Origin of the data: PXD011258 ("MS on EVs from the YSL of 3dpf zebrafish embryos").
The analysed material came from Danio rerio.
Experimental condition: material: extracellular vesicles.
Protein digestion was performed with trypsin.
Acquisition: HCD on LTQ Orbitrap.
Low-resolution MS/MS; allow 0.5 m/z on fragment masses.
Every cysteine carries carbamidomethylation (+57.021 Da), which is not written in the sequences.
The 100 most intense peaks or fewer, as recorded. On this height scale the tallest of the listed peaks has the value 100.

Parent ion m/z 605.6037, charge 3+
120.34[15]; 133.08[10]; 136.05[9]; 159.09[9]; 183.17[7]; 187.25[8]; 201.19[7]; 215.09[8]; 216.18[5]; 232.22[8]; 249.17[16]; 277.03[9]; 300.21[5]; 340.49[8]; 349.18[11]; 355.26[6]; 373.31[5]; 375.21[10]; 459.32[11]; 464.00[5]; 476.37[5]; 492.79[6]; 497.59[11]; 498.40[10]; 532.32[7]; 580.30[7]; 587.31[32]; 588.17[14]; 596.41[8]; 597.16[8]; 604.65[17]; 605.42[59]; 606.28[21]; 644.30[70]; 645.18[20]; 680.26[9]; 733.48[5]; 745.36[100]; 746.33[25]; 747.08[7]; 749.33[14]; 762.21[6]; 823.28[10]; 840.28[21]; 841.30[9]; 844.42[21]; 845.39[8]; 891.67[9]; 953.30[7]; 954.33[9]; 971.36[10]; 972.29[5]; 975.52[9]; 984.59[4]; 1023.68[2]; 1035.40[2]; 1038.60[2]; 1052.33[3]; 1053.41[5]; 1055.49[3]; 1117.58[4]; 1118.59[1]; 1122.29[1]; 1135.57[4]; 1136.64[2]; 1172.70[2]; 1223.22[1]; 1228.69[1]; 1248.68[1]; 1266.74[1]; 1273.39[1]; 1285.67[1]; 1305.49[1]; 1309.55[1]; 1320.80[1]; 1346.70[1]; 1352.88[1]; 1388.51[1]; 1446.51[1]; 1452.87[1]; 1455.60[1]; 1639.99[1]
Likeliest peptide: FETGNMCMVTGGANLGR, 0.99
Calculated monoisotopic mass: 1813.7910 Da; Matched intensity: 58%; Cleavages seen: 9 of 16; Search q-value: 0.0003; Source protein: Small ribosomal subunit protein eS4 (rps4x, Q642H9); Location: 175-191; Protein's organism: Danio rerio; Observed mass: 1813.789 Da; Stretches of unproven order: F1-E2, T3-M6, G12-A13, N14-L15, G16-R17
Assignments: 215.09 is y2-NH3, 232.22 is y2, 249.17 is a2, 277.03 is b2, 373.31 is y8++, 459.32 is y4, 532.32 is b5-NH3, 587.31 is y6, 588.17 is y6 M+1, 644.30 is y7, 645.18 is y7 M+1, 680.26 is b6, 745.36 is y8, 746.33 is y8 M+1, 823.28 is b7-NH3, 840.28 is b7, 841.30 is b7 M+1, 844.42 is y9, 845.39 is y9 M+1, 953.30 is b8-H2O, 954.33 is b8-NH3, 971.36 is b8, 972.29 is b8 M+1, 975.52 is y10, 1052.33 is b9-H2O, 1053.41 is b9-NH3, 1117.58 is y11-H2O, 1118.59 is y11-H2O M+1, 1135.57 is y11, 1136.64 is y11 M+1